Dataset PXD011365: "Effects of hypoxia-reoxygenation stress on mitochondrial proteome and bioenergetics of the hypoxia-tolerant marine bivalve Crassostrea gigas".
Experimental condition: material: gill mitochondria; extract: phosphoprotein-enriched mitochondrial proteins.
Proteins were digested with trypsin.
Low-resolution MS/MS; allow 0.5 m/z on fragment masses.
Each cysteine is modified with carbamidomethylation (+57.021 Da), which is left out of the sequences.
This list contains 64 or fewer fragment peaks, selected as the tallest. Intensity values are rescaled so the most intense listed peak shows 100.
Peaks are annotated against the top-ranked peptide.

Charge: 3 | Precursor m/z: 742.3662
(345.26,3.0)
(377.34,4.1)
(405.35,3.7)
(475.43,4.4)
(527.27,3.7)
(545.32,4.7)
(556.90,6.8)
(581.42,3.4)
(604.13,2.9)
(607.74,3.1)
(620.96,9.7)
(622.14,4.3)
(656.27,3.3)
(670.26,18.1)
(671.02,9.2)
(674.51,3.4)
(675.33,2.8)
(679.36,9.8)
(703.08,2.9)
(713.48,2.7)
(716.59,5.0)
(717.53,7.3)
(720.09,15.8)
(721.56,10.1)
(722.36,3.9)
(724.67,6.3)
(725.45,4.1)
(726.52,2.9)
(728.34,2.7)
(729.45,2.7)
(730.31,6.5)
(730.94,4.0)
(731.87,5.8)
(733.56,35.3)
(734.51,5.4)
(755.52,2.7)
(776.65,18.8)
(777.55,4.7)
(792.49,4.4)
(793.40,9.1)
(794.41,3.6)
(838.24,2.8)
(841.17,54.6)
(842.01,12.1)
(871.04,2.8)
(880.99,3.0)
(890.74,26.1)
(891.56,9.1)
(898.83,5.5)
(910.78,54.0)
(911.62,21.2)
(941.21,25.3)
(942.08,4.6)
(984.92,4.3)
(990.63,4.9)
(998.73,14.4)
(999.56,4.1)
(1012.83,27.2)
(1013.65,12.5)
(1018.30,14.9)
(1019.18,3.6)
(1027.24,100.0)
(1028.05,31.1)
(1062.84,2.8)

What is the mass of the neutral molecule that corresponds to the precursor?
2224.077 Da, i.e. (m/z − 1.00728) × 3.

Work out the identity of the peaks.
581.42 → y4
793.40 → y6 +PD
620.96 → y9 2+ +QYR
670.26 → y10 2+ +V
720.09 → y11 2+ +V
776.65 → y12 2+ +L
841.17 → y13 2+ +E
890.74 → y14 2+ +V
941.21 → y15 2+ +T
998.73 → y16 2+ +D
1027.24 → y17 2+ +G
345.26 → b4
545.32 → b6 +TV
527.27 → b6-H2O
656.27 → b7-H2O
679.36 → y5-NH3 or y17-H2O 3+
794.41 → y6 isotope

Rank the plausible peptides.
TAGDTVELVVQYRPDEYNR (99%)

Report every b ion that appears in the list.
b4 and b6.